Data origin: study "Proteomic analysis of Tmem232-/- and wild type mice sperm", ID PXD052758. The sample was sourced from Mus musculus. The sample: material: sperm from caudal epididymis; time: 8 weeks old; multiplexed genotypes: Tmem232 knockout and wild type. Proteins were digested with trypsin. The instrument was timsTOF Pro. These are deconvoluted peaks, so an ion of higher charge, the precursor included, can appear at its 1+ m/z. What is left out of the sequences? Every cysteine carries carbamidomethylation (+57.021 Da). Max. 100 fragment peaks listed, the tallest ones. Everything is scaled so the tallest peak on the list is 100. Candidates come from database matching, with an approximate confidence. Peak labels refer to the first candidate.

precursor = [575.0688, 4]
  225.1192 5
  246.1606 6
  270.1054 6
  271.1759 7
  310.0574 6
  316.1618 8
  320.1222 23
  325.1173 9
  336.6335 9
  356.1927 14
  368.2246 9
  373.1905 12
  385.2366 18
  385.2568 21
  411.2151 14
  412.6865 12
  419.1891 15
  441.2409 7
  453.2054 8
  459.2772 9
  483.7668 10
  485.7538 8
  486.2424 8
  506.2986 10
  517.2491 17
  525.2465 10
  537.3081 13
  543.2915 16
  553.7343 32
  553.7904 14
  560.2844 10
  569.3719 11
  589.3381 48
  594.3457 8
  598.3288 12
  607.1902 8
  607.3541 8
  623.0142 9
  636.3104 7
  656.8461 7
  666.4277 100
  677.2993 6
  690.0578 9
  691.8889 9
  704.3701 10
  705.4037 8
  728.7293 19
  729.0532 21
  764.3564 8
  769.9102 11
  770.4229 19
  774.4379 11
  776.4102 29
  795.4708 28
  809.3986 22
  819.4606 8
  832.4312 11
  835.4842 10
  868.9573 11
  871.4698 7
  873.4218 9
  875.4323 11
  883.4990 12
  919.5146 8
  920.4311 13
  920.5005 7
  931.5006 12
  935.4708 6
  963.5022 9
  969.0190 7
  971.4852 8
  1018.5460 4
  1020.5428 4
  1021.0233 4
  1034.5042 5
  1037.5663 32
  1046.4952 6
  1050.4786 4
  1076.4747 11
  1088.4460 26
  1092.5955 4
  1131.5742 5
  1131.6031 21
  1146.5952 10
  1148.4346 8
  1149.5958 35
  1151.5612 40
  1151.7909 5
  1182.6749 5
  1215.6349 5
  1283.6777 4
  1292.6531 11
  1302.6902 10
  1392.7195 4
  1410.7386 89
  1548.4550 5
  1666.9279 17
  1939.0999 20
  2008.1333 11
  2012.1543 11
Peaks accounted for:
1410.74 y14
589.34 y17+++
776.41 y8
728.73 y21+++
1666.93 y16
598.33 b17+++
883.50 y17++
769.91 y15++
2012.15 y19
485.75 y10++
1092.60 y21++
1392.72 y14-H2O
Shortlist: {"IGDFVVKKPMVLGHEAAGTVTK": 0.90}
Elemental formula: C104H173N27O29S
Calculated monoisotopic mass: 2296.2613 Da
Intensity explained: 19%
Bonds covered: 9 of 21
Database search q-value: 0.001
Source protein: Sorbitol dehydrogenase (Sord, Q64442)
Residues: 57-78
Taxon: Mus musculus
Stretches of unproven order: G2-D3, F4-V5, P9-L12, G13-H14, E15-A17, G18-K22